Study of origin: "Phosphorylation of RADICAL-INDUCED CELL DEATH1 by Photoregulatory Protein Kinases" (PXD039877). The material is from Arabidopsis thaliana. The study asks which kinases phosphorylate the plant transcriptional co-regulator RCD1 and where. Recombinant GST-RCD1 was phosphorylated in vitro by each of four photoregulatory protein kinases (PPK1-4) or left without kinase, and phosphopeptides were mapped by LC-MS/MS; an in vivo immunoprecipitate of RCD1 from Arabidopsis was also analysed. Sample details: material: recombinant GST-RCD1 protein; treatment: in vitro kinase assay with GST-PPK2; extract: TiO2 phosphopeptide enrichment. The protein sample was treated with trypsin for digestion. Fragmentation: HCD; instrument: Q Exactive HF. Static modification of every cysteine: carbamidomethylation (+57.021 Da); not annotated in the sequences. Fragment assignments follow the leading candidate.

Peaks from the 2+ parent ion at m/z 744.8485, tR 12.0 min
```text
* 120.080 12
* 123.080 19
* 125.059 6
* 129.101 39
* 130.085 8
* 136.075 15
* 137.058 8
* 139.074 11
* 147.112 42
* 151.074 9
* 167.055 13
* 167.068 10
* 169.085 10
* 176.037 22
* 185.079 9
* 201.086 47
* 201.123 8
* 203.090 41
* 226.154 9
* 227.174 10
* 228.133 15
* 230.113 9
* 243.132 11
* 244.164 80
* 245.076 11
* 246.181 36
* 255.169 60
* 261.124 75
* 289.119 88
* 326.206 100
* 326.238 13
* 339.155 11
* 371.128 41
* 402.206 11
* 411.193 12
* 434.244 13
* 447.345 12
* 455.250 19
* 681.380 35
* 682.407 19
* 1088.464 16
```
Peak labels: 147.112 (y(1) +K); 244.164 (y(2) +P); 176.037 (b(1) +[Formyl]-M[Oxidation]); 289.119 (b(2) +L); 402.206 (b(3) +L); 129.101 (y(1)-H2O); 130.085 (y(1)-NH3); 226.154 (y(2)-H2O); 261.124 (a(2))
Possible peptides:
#1 [Formyl]-M[Oxidation]LLNLDEDEQPK (weak, 40%)
#2 anything else (weak, 60%)
Measured neutral mass: 1487.682 Da